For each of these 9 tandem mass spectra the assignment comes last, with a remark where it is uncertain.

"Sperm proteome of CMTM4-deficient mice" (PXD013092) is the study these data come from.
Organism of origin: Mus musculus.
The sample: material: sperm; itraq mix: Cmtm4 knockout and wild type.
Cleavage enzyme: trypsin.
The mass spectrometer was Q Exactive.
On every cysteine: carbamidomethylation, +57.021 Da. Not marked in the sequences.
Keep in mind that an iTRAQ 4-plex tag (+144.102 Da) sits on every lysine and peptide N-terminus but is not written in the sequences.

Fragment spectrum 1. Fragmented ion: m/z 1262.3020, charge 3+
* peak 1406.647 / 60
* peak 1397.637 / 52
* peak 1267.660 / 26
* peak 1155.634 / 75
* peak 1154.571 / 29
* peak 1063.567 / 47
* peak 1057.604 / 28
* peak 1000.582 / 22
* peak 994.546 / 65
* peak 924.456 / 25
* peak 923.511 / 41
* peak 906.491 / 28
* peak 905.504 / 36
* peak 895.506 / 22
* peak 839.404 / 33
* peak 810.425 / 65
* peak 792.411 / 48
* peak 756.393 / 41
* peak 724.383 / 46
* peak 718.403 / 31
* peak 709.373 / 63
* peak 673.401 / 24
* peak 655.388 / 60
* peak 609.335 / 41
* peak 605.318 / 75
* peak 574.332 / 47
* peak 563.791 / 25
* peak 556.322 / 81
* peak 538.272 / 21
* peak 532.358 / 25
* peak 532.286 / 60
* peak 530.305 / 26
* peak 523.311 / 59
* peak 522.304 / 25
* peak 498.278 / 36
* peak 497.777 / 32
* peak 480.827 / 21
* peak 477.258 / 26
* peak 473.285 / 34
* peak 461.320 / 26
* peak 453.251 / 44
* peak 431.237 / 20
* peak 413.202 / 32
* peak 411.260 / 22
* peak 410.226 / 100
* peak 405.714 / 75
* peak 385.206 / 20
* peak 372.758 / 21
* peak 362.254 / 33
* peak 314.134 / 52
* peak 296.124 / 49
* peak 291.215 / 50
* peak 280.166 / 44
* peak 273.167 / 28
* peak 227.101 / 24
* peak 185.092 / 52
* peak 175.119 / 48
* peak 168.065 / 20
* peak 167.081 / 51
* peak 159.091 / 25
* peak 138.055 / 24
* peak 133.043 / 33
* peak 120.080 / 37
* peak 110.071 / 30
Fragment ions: y1 = 175.119, y4 = 522.304, y5 = 609.335, y7 = 924.456, y11 = 1397.637, b3 = 410.226, b4 = 523.311, b6 = 709.373, b7 = 810.425, b7 2+ = 405.714, b8 = 923.511, b9 = 994.546, b9 2+ = 497.777, b10 = 1154.571, b11 = 1267.660, b7-H2O = 792.411, b8-H2O = 905.504, b8-H2O 2+ = 453.251, a8 = 895.506, internal PSE-H2O = 296.124, internal PSE = 314.134, internal PSLL = 411.260, internal PSEV = 413.202, imm. H = 110.071, imm. F = 120.080, imm. C(cam) = 133.043, imm. W = 159.091, b9 2+ isotope = 498.278
Peptide: GHALGETLACLPSEVQPAPSLLSQEEWESLFSR with an M+2 precursor
Reliability: 0.90
Backbone bonds with an ion: 13 of 32

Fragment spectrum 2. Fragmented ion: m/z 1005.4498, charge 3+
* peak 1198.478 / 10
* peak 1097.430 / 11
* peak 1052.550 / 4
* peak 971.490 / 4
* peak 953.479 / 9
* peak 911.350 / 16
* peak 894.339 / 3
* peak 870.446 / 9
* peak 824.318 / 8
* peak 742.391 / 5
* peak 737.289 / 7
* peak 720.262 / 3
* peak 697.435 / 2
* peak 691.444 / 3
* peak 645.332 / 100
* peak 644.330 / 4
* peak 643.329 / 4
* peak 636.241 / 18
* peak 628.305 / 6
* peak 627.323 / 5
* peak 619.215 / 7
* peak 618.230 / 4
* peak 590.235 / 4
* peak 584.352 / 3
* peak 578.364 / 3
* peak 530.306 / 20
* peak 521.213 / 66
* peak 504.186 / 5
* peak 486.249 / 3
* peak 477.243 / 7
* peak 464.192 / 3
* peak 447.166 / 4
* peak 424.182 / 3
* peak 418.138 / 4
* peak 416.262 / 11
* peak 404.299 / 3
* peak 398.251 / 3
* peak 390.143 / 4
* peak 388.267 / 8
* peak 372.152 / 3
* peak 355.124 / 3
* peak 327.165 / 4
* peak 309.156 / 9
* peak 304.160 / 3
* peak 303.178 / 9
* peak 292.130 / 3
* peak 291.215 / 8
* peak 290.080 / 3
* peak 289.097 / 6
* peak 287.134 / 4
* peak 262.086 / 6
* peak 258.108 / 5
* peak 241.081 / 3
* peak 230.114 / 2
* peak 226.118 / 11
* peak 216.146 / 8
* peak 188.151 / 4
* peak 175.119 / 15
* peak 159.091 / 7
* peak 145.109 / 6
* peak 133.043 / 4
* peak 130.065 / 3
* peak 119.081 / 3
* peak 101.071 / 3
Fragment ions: y1 = 175.119, y2 = 304.160, y3 = 464.192, y4 = 521.213, y5 = 636.241, y6 = 737.289, y7 = 824.318, y8 = 911.350, y9 = 1097.430, y10 = 1198.478, b1 = 216.146, b2 = 303.178, b3 = 416.262, b4 = 530.306, b5 = 645.332, b6 = 742.391, b7 = 870.446, b8 = 971.490, y2-NH3 = 287.134, y3-NH3 = 447.166, y4-NH3 = 504.186, y5-H2O = 618.230, y5-NH3 = 619.215, y6-NH3 = 720.262, b3-H2O = 398.251, b5-H2O = 627.323, b5-NH3 = 628.305, b8-H2O = 953.479, b9-H2O = 1052.550, a1 = 188.151, a3 = 388.267, internal PQ = 226.118, internal QT = 230.114, internal QE = 258.108, internal TC = 262.086, internal CQ = 289.097, internal CE = 290.080, internal PQT-H2O = 309.156, internal PQT = 327.165, internal QEN = 372.152, internal TCQ = 390.143, internal CQE = 418.138, imm. Q = 101.071, imm. C(cam) = 133.043, imm. W = 159.091, cleaved tag = 145.109
Peptide: ASLNDPQTVTCQENLTWSSTN[Deamidated]GCER with an M+1 precursor
Reliability: 0.90
Backbone bonds with an ion: 18 of 24

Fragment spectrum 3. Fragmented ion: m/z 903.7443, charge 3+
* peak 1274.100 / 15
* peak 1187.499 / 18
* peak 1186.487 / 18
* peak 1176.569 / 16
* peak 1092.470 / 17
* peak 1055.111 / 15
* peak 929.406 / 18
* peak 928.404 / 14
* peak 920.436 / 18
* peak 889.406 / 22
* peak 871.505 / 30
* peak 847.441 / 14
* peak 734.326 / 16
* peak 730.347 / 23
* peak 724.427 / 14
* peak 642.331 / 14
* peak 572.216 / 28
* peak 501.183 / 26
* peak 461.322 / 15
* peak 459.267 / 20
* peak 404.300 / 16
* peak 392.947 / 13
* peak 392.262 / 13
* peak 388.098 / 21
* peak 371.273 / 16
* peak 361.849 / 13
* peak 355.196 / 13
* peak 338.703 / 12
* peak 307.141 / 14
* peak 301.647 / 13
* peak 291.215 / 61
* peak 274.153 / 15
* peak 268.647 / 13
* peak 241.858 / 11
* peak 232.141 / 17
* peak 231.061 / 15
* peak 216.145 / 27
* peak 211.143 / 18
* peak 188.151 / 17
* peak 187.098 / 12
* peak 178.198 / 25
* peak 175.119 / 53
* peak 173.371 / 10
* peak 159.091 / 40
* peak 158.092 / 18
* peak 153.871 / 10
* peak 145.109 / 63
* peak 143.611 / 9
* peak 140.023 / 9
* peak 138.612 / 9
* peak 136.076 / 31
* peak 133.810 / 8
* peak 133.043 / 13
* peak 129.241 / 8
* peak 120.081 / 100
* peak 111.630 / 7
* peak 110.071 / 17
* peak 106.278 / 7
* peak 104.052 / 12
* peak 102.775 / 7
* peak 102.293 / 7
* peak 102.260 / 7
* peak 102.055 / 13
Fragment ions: y1 = 175.119, y2 = 232.141, y4 = 459.267, y6 = 734.326, y8 = 920.436, y10 = 1092.470, b1 = 216.145, b6 = 928.404, b8 = 1186.487, y1-NH3 = 158.092, a1 = 188.151, imm. E = 102.055, imm. M = 104.052, imm. F = 120.081, imm. C(cam) = 133.043, imm. Y = 136.076, imm. W = 159.091, cleaved tag = 145.109, b6 isotope = 929.406, b8 isotope = 1187.499
Peptide: AWSYM[Oxidation]EEEILGFGDSVCDNLGR with an M+1 precursor
Reliability: 0.75
Also possible: AW[Oxidation]SYMEEEILGFGDSVCDNLGR with an M+1 precursor, 0.10
The fragments leave the site open.

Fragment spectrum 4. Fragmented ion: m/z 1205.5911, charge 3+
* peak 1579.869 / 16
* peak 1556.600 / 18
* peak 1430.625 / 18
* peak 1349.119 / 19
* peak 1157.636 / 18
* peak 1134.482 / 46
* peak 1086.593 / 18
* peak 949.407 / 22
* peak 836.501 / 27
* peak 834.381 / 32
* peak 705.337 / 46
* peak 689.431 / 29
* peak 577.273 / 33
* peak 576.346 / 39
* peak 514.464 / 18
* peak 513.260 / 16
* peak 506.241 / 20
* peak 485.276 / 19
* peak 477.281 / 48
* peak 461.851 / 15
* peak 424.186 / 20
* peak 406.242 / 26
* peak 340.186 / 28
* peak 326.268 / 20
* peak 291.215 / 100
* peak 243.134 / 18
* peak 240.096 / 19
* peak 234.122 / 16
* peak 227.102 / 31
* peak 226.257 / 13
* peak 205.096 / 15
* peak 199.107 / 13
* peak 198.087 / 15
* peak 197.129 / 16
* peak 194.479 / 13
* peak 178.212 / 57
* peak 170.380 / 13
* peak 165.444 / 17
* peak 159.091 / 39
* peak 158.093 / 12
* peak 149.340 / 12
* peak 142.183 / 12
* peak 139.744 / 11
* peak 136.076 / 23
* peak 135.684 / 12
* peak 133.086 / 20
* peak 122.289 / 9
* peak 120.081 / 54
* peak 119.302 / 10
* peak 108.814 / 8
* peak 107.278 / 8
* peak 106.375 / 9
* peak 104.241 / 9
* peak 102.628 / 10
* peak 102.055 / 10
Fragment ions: y1 = 291.215, y2 = 406.242, y3 = 477.281, y4 = 576.346, y5 = 689.431, y6 = 836.501, y9 = 1157.636, b3 = 506.241, b4 = 577.273, b5 = 705.337, b6 = 834.381, b7 = 949.407, b9 = 1134.482, internal FG = 205.096, internal EL = 243.134, imm. E = 102.055, imm. F = 120.081, imm. Y = 136.076
Peptide: MTEAQEDGQSTSELIGQFGVGFYSAFLVADK with an M+1 precursor
Reliability: 0.90
Backbone bonds with an ion: 13 of 30

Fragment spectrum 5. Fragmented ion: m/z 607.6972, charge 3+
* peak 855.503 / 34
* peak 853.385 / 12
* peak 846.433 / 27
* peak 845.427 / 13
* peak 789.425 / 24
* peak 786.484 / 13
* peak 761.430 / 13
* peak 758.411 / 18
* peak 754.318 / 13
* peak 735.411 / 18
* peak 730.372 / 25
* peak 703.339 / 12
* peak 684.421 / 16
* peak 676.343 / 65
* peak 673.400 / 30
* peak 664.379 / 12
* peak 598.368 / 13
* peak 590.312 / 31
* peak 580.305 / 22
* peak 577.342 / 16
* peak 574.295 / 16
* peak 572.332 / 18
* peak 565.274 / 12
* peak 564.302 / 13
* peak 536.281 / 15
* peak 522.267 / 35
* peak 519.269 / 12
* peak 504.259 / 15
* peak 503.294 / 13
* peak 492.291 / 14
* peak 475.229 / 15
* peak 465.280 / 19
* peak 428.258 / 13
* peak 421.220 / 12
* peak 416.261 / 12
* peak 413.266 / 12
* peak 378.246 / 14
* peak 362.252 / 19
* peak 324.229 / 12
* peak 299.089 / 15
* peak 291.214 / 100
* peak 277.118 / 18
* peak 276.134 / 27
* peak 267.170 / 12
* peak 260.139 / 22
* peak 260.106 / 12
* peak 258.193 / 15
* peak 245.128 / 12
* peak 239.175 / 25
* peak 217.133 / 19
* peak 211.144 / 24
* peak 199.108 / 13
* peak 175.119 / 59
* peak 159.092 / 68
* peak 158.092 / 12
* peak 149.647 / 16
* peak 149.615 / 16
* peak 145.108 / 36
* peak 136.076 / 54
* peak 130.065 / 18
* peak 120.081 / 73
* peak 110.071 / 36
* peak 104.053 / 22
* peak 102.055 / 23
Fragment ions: y1 = 291.214, y2 = 362.252, y5 = 577.342, y6 = 664.379, y7 = 735.411, b3 = 416.261, b4 = 503.294, b6 = 673.400, b7 = 786.484, y9-H2O 2+ = 465.280, b5-H2O = 598.368, b8-H2O = 855.503, cleaved tag = 145.108
Peptide: SLASLGLSLVASGGTAK with an M+1 precursor
Reliability: 0.99
Backbone bonds with an ion: 9 of 16

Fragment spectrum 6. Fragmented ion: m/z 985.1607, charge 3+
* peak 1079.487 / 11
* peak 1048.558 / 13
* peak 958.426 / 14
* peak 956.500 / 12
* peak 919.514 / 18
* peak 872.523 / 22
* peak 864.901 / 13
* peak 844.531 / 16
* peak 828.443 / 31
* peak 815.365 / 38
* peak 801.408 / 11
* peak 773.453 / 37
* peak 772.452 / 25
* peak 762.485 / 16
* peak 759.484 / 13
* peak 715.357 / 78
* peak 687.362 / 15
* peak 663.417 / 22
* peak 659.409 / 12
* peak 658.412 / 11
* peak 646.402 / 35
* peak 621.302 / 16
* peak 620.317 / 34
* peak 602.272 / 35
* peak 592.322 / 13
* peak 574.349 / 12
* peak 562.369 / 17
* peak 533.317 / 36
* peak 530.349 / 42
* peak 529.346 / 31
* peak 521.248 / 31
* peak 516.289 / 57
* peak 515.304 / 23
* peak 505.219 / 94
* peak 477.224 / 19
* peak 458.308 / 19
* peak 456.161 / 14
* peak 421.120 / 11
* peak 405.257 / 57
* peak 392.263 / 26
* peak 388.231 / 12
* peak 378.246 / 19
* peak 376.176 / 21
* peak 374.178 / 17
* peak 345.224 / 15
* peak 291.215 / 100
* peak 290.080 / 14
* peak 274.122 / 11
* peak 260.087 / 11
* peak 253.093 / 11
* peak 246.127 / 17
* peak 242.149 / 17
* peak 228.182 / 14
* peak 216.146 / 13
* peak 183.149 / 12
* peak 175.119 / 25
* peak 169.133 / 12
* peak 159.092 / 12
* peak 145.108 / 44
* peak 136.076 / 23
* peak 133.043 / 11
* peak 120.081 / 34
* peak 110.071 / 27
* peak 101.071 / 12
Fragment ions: y1 = 291.215, y2 = 392.263, y4 = 562.369, y5 = 663.417, y6 = 762.485, b2 = 374.178, b3 = 521.248, b4 = 620.317, a4 = 592.322, imm. Q = 101.071, imm. F = 120.081, cleaved tag = 145.108
Peptide: NDFVPVFESSSN[Deamidated]SM[Oxidation]TFQIVTGLTK
Reliability: 0.60
Also possible: NDFVPVFESSSNSM[Oxidation]TFQ[Deamidated]IVTGLTK, 0.10

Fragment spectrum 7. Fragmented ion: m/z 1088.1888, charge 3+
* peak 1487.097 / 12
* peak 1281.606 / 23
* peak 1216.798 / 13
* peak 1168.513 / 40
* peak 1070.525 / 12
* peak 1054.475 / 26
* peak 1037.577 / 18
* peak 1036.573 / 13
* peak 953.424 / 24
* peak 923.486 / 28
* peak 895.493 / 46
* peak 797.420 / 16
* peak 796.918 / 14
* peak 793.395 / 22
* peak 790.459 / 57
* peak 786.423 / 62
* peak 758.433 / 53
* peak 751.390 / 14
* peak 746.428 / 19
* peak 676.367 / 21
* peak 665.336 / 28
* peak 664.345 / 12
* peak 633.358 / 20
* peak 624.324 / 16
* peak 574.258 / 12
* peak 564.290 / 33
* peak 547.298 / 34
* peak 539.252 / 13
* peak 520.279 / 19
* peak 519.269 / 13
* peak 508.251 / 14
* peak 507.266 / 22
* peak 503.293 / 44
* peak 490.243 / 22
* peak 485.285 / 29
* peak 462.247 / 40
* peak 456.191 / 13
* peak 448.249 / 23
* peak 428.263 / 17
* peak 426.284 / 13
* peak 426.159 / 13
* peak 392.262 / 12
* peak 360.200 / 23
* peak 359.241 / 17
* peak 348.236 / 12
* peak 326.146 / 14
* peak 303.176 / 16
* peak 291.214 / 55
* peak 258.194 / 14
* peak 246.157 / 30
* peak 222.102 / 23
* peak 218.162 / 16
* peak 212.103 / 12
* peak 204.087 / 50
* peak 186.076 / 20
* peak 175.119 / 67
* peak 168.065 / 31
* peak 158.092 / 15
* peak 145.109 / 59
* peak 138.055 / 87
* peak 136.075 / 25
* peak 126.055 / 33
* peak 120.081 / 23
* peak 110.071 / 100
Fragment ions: y1 = 175.119, y2 = 303.176, y3 = 360.200, y4 = 507.266, y5 = 564.290, y6 = 665.336, y7 = 793.395, y8 = 953.424, y9 = 1054.475, y10 = 1168.513, y11 = 1281.606, b1 = 246.157, b2 = 359.241, b4 = 503.293, b6 = 786.423, b7 = 923.486, b7 2+ = 462.247, b8 = 1036.573, b9 2+ = 547.298, b14 2+ = 796.918, y1-NH3 = 158.092, y4-NH3 = 490.243, b3-H2O = 428.263, b4-H2O = 485.285, a1 = 218.162, a6 = 758.433, a7 = 895.493, imm. H = 110.071, imm. F = 120.081, cleaved tag = 145.109, b14 2+ isotope = 797.420, b8 isotope = 1037.577
Peptide: TLSGPWHIGLNQSGMEQLNTCQTGFGQR with an M+1 precursor
Reliability: 0.45
Also possible: TLSGPWHIGLN[Deamidated]QSGMEQLNTCQTGFGQR, 0.25; TLSGPWHIGLNQSGMEQ[Deamidated]LNTCQTGFGQR, 0.20; TLSGPWHIGLNQ[Deamidated]SGMEQLNTCQTGFGQR, 0.05
The extra dalton could be deamidation or an isotope peak.

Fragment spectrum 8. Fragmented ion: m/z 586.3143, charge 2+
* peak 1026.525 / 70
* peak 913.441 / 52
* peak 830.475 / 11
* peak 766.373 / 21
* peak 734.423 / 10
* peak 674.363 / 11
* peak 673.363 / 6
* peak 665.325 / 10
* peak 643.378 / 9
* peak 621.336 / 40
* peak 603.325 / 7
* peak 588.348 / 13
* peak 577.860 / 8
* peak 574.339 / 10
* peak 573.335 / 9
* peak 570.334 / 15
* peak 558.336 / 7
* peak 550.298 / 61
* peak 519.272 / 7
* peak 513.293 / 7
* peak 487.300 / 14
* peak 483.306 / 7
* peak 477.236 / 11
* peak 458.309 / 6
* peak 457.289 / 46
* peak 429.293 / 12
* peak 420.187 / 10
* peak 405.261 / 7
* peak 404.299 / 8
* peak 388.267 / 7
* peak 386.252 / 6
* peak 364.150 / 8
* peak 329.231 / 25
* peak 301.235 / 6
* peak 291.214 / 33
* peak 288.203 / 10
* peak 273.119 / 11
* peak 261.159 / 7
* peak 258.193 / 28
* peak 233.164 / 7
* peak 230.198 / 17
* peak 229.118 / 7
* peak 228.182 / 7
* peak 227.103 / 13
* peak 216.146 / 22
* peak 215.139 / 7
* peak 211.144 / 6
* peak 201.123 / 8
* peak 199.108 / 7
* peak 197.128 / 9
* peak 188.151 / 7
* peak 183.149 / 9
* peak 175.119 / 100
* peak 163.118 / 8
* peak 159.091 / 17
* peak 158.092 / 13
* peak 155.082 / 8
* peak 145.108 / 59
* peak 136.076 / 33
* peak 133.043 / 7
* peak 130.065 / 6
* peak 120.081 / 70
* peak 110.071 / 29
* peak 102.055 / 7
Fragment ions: y1 = 175.119, y4 = 550.298, y5 = 665.325, y6 = 766.373, y7 = 913.441, b1 = 258.193, b2 = 405.261, b4 = 621.336, b5 = 734.423, y1-NH3 = 158.092, y2-NH3 = 273.119, y3-NH3 = 420.187, b4-H2O = 603.325, a1 = 230.198, internal DL-CO = 201.123, internal DL = 229.118, internal LF-CO = 233.164, internal LF = 261.159, internal FTD = 364.150, internal FTDL = 477.236, imm. F = 120.081, cleaved tag = 145.108
Peptide: LFTDLFDR with an M+1 precursor
Reliability: 0.90
Backbone bonds with an ion: 6 of 7

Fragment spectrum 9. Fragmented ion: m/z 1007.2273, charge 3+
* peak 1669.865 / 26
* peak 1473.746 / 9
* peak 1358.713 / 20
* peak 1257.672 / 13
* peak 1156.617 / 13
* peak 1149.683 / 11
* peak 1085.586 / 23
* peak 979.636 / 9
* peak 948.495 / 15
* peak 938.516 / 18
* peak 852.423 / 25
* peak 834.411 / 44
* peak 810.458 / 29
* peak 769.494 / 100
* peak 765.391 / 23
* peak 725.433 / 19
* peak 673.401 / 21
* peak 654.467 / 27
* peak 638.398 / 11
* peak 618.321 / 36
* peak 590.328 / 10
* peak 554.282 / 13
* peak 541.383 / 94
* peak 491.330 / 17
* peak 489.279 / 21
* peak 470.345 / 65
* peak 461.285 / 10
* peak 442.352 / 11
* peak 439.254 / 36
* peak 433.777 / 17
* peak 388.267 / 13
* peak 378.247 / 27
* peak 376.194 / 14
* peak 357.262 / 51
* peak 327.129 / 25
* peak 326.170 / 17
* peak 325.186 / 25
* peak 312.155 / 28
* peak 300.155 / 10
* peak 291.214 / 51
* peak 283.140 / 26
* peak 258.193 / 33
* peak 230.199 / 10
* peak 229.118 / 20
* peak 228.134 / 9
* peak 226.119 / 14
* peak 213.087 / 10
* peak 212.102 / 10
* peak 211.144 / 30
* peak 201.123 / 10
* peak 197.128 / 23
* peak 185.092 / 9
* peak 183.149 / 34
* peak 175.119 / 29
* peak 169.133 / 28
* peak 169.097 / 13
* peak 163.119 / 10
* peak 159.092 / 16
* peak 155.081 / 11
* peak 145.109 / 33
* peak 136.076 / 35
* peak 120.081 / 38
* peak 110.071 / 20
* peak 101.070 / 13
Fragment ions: y1 = 175.119, y6 = 673.401, y7 = 810.458, y8 = 938.516, y9 = 1085.586, y10 = 1156.617, y11 = 1257.672, y12 = 1358.713, y13 = 1473.746, y15 = 1669.865, b1 = 258.193, b2 = 357.262, b3 = 470.345, b4 = 541.383, b5 = 654.467, b6 = 769.494, b8 = 979.636, a1 = 230.199, a3 = 442.352, internal AP = 169.097, internal PV-CO = 169.133, internal PL-CO = 183.149, internal DP-CO = 185.092, internal PV = 197.128, internal SL = 201.123, internal PL = 211.144, internal DP = 213.087, internal ID = 229.118, internal AID = 300.155, internal PVD = 312.155, internal IDP = 326.170, internal IDPL = 439.254, imm. Q = 101.070, imm. H = 110.071, imm. F = 120.081, cleaved tag = 145.109
Peptide: LVLAIDPLLDAAPVDTTAFQHGSLLQR with an M+1 precursor
Reliability: 0.99
Backbone bonds with an ion: 17 of 26